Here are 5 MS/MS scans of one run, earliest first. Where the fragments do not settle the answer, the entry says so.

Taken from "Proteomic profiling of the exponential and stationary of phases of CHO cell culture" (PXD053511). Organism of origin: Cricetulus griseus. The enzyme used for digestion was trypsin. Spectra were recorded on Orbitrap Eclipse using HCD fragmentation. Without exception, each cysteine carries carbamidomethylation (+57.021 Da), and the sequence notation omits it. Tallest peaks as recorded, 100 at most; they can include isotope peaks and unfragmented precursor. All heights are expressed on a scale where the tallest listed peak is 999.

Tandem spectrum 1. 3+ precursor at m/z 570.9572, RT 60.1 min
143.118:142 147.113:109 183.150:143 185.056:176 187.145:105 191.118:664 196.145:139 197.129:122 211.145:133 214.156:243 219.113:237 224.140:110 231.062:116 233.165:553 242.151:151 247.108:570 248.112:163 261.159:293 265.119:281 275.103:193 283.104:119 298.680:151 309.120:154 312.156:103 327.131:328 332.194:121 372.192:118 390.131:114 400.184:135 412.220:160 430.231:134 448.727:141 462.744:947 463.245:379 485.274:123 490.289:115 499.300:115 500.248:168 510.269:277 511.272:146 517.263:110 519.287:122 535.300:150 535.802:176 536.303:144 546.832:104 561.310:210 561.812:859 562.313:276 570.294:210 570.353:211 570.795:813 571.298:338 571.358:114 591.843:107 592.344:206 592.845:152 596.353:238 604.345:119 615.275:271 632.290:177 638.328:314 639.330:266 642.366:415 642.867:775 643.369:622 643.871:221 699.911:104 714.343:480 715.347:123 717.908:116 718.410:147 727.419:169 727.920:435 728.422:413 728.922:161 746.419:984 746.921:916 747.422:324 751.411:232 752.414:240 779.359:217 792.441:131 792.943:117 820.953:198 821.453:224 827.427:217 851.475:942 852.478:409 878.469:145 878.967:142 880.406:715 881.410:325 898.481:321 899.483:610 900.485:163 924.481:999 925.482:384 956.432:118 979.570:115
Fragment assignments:
- 147.11: y(1) +K
- 500.25: y(4) +THS[+27.9949]
- 615.28: y(5) +D
- 714.34: y(6) +V
- 827.43: y(7) +L
- 924.48: y(8) +P
- 462.74: y(8)++
- 519.29: y(9)++ +L
- 327.13: b(3)-H2O
- 463.25: y(8)++ M+1
- 715.35: y(6) M+1
- 925.48: y(8) M+1
Sequence: ETNLESLPLVDTHS[+27.9949]K (tentative); or ETNLESLPLVDT[+27.9949]HSK (doubtful)

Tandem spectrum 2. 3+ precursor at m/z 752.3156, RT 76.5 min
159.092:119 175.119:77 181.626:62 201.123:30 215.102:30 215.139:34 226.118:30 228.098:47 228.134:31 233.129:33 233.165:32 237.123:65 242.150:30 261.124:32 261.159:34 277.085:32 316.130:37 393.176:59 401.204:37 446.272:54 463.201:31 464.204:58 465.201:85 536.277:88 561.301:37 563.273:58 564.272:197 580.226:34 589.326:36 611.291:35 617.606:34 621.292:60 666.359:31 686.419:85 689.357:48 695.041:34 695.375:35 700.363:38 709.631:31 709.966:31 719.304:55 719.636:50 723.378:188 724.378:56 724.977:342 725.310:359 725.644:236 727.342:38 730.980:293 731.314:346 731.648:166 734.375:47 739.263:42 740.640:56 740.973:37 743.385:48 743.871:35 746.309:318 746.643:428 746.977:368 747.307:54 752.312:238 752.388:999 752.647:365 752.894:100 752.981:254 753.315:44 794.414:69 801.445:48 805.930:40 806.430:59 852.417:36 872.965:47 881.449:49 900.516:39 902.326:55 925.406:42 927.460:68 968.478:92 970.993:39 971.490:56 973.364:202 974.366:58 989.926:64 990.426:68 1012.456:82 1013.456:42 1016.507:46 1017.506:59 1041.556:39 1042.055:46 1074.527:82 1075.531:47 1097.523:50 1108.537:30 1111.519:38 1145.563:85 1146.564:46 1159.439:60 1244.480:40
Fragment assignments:
- 175.12: y(1) +R
- 446.27: y(4) +TIG
- 561.30: y(5) +D
- 689.36: y(6) +Q
- 852.42: y(7) +Y
- 1108.54: y(10) +AAN
- 925.41: y(16)++
- 989.93: y(17)++ +E
- 277.09: b(2) +EM[+15.9949]
- 730.98: precursor-CH4SO+++
- 746.31: precursor-H2O+++
- 752.31: precursor+++
- 731.31: precursor-CH4SO+++ M+1
- 731.65: precursor-CH4SO+++ M+2
- 746.64: precursor-H2O+++ M+1
- 746.98: precursor-H2O+++ M+2
- 747.31: precursor-H2O+++ M+3
- 752.65: precursor+++ M+1
- 752.98: precursor+++ M+2
- 753.32: precursor+++ M+3
- 990.43: y(17)++ M+1
Sequence: EM[+15.9949]EENFALEAANYQDTIGR with a calcium ion in place of two protons (+37.947 Da) (unlocalised) (tentative)

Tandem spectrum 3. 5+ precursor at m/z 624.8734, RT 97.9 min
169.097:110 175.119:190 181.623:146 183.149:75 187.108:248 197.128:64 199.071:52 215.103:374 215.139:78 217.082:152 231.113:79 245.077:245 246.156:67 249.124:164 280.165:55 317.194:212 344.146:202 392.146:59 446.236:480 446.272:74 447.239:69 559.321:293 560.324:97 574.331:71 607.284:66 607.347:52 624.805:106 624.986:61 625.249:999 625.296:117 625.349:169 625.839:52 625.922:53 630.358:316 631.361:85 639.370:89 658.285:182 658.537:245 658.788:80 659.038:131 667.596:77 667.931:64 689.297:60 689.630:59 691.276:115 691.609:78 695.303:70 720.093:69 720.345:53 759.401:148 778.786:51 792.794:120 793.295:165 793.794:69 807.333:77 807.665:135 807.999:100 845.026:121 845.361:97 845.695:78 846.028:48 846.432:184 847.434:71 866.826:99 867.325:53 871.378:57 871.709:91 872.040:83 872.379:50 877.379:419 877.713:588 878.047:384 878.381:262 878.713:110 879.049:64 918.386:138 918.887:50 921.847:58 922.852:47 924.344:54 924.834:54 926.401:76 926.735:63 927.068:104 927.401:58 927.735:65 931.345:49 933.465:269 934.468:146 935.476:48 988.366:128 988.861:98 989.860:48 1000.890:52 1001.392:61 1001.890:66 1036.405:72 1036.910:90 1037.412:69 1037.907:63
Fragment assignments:
- 175.12: y(1) +R
- 246.16: y(2) +A
- 317.19: y(3) +A
- 446.24: y(4) +E
- 559.32: y(5) +L
- 280.17: y(5)++
- 630.36: y(6) +A
- 759.40: y(7) +E
- 846.43: y(8) +S
- 933.47: y(9) +S
- 807.33: y(21)+++
- 845.03: y(22)+++ +L
- 877.38: y(23)+++ +P
- 926.40: y(24)+++ +F
- 215.10: b(2) +VD
- 344.15: b(3) +E
- 187.11: a(2)
- 199.07: int(SE-H2O)
- 217.08: int(SE)
- 245.08: int(DE)
- 392.15: int(DEF)
- 447.24: y(4) M+1
- 560.32: y(5) M+1
- 631.36: y(6) M+1
- 807.67: y(21)+++ M+1
- 808.00: y(21)+++ M+2
- 845.36: y(22)+++ M+1
- 845.70: y(22)+++ M+2
- 846.03: y(22)+++ M+3
- 847.43: y(8) M+1
- 877.71: y(23)+++ M+1
- 878.05: y(23)+++ M+2
- 878.38: y(23)+++ M+3
- 926.74: y(24)+++ M+1
- 927.07: y(24)+++ M+2
- 927.40: y(24)+++ M+3
- 934.47: y(9) M+1
- 935.48: y(9) M+2
Sequence: VDEFPLCGHMVSDEYEQLSSEALEAAR with a calcium ion in place of two protons (+37.947 Da) (unlocalised) (fairly confident)

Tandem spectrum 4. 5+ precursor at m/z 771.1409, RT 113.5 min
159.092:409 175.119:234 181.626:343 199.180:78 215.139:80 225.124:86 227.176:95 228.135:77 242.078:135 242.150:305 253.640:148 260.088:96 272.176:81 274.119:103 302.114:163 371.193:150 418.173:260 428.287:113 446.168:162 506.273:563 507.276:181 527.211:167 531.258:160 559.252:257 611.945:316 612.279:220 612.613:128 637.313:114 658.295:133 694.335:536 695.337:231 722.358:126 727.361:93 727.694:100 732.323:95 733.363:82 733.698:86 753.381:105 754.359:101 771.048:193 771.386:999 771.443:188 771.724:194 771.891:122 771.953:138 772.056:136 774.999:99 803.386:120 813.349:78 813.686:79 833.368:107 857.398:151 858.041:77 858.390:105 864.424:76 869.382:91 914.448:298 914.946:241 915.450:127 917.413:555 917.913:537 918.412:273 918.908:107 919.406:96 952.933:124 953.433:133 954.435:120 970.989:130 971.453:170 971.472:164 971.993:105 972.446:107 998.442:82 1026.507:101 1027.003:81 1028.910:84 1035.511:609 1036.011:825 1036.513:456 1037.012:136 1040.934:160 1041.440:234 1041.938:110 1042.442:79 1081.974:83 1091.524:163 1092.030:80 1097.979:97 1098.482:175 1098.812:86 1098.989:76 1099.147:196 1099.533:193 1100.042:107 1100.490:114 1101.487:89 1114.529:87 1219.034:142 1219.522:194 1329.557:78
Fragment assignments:
- 175.12: y(1) +R
- 506.27: y(4) +PFS
- 253.64: y(4)++
- 637.31: y(5) +M
- 694.34: y(6) +G
- 857.40: y(7) +Y
- 1100.49: y(9) +EN
- 833.37: y(14)++
- 917.41: y(16)++ +PA
- 952.93: y(17)++ +A
- 998.44: y(26)+++
- 1098.48: y(29)+++ +GDQ
- 260.09: b(3) +GSD
- 446.17: b(4) +W
- 559.25: b(5) +L
- 242.08: b(3)-H2O
- 418.17: a(4)
- 531.26: a(5)
- 159.09: imm. W
- 507.28: y(4) M+1
- 695.34: y(6) M+1
- 917.91: y(16)++ M+1
- 918.41: y(16)++ M+2
- 918.91: y(16)++ M+3
- 953.43: y(17)++ M+1
- 1098.81: y(29)+++ M+1
- 1099.15: y(29)+++ M+2
- 1101.49: y(9) M+1
Sequence: GSDWLGDQDAIHYMTEQAPASVVELENYGMPFSR with a calcium ion in place of two protons (+37.947 Da); the site is not settled (tentative)

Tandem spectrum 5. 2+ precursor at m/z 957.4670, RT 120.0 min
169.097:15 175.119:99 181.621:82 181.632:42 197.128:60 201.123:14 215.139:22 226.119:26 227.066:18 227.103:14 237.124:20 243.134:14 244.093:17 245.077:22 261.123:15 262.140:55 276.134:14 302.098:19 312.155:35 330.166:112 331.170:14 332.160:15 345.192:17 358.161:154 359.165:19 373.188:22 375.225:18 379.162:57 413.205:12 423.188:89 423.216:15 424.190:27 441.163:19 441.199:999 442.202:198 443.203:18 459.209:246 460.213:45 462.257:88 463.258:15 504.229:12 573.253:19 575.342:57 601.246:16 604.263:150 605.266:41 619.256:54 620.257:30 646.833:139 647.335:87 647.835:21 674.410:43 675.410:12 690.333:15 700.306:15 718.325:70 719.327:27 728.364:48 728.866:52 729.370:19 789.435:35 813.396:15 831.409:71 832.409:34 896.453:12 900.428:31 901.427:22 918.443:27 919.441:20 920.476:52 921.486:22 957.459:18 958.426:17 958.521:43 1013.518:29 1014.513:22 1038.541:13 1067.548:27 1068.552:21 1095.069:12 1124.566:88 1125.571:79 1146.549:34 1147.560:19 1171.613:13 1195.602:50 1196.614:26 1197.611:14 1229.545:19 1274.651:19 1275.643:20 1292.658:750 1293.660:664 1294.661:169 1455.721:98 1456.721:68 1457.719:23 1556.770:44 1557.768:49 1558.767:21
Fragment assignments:
- 262.14: y(2) +DK
- 375.23: y(3) +I
- 462.26: y(4) +S
- 575.34: y(5) +I
- 674.41: y(6) +V
- 789.44: y(7) +D
- 920.48: y(8) +M
- 1067.55: y(9) +F
- 1124.57: y(10) +G
- 1195.60: y(11) +A
- 1292.66: y(12) +P
- 646.83: y(12)++
- 1455.72: y(13) +Y
- 728.36: y(13)++
- 1556.77: y(14) +T
- 245.08: b(2) +[+27.9949]-TD
- 358.16: b(3) +I
- 459.21: b(4) +T
- 1274.65: y(12)-H2O
- 227.07: b(2)-H2O
- 441.20: b(4)-H2O
- 604.26: b(5)-H2O
- 330.17: a(3)
- 957.46: precursor++
- 169.10: int(PA)
- 197.13: int(IT-H2O)
- 201.12: int(IS)
- 215.14: int(IT)
- 226.12: int(PAG)
- 261.12: int(YP)
- 276.13: int(AGF)
- 332.16: int(YPA)
- 373.19: int(PAGF)
- 504.23: int(PAGFM)
- 619.26: int(PAGFMD)
- 331.17: a(3) M+1
- 359.17: b(3) M+1
- 442.20: b(4)-H2O M+1
- 443.20: b(4)-H2O M+2
- 460.21: b(4) M+1
- 463.26: y(4) M+1
- 605.27: b(5)-H2O M+1
- 620.26: int(PAGFMD) M+1
- 647.34: y(12)++ M+1
- 647.84: y(12)++ M+2
- 675.41: y(6) M+1
- 728.87: y(13)++ M+1
- 729.37: y(13)++ M+2
- 921.49: y(8) M+1
- 1068.55: y(9) M+1
- 1125.57: y(10) M+1
- 1196.61: y(11) M+1
- 1197.61: y(11) M+2
- 1275.64: y(12)-H2O M+1
- 1293.66: y(12) M+1
- 1294.66: y(12) M+2
- 1456.72: y(13) M+1
- 1457.72: y(13) M+2
- 1557.77: y(14) M+1
- 1558.77: y(14) M+2
Sequence: [+27.9949]-TDITYPAGFMDVISIDK (leaning); or T[+27.9949]DITYPAGFMDVISIDK (doubtful)